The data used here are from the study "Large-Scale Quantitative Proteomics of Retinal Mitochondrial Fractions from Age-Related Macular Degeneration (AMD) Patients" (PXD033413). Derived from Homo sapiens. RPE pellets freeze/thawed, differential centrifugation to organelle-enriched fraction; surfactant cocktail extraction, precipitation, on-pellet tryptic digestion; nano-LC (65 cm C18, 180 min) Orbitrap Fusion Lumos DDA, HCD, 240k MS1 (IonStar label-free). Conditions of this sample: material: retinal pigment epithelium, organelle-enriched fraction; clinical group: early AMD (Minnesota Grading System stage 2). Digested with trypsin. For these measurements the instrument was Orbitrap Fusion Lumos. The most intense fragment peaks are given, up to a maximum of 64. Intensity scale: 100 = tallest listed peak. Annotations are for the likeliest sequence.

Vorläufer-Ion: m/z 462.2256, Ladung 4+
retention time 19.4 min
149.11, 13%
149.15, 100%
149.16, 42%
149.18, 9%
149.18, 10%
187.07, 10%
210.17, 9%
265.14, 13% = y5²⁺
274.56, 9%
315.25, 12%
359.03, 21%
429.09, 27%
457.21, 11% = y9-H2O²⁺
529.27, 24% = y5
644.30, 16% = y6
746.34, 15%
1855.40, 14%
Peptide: KLKDETEAGETDSAHSK
Confidence in the match: tentative, 60%
Precursor neutral mass: 1844.873 Da